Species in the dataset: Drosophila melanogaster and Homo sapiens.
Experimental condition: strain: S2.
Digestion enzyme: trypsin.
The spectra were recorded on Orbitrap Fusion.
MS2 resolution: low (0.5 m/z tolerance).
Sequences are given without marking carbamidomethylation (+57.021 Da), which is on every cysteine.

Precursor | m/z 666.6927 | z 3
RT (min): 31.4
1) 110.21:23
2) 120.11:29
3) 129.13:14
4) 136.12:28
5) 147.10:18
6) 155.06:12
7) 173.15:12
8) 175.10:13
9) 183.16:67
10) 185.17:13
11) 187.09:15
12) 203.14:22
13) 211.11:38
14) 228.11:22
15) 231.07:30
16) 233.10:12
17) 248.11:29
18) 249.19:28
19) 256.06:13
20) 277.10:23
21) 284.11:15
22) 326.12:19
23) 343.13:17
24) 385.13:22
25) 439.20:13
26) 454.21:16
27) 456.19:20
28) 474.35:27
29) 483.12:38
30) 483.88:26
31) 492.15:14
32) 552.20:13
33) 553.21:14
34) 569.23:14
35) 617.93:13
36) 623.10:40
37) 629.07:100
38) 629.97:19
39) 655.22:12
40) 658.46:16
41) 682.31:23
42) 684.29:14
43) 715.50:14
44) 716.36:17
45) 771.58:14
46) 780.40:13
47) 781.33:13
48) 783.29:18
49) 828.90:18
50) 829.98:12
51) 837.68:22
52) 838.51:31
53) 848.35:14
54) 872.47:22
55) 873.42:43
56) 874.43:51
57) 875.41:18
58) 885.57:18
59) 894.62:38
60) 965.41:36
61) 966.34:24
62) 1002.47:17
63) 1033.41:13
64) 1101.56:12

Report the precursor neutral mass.
Mass (neutral) 1997.056 Da, computed as (m/z − 1.00728) × 3.

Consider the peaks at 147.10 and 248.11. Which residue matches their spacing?
Subtraction gives 101.01, which matches the residue mass of threonine (T) (101.05).

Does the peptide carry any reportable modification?
No.

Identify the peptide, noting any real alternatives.
1) LPLDQVMVHPWILAHTQ	99%

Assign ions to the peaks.
- y1, 147.10
- a2, 183.16
- b2, 211.11
- y2-NH3, 231.07
- y2, 248.11
- y3, 385.13
- b4 or y4-NH3, 439.20
- y4, 456.19
- y8 2+, 483.12
- y5-NH3 or y9 2+, 552.20
- y5, 569.23
- y16 3+, 629.07
- y6, 682.31
- b12 2+, 715.50
- y12 2+, 716.36
- y13 2+ or b7-NH3, 780.40
- y15 2+, 894.62
- y8, 965.41
- y8 isotope, 966.34
- b9, 1033.41

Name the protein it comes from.
Aurora kinase (aurA, Q27393, Drosophila melanogaster), residues 405 to 421.